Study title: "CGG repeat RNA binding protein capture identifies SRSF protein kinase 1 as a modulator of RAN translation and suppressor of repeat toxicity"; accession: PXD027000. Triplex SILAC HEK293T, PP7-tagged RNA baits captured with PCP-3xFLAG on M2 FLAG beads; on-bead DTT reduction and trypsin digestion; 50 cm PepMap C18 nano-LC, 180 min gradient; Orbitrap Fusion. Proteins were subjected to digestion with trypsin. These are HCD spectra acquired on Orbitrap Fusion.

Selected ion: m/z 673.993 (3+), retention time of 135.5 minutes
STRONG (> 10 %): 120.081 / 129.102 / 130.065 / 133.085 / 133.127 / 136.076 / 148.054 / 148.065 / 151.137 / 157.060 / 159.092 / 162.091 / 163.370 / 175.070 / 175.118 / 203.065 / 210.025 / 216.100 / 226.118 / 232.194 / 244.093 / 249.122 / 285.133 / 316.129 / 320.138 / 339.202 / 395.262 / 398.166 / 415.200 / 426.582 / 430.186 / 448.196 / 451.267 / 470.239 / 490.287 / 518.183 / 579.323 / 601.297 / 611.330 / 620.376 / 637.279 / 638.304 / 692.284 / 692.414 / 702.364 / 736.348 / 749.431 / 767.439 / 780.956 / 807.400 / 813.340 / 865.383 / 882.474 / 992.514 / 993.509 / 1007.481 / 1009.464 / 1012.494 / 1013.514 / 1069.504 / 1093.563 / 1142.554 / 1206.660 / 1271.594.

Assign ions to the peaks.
[(120.081, "imm(F)"), (133.127, "y1-H2O"), (151.137, "y1"), (159.092, "imm(W)"), (175.070, "a2"), (203.065, "b2"), (339.202, "PQL internal"), (395.262, "y3"), (415.200, "WEV internal"), (518.183, "b4"), (620.376, "y5"), (692.284, "b11-NH3^2"), (702.364, "y11^2"), (767.439, "y6"), (807.400, "y13-H2O^2"), (882.474, "y7"), (1007.481, "b8"), (1013.514, "y8"), (1142.554, "y9"), (1271.594, "y10")]

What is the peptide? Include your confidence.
{"SDWEVK[Label:2H(4)]EEMDFPQLMK[Label:2H(4)]": "confident"}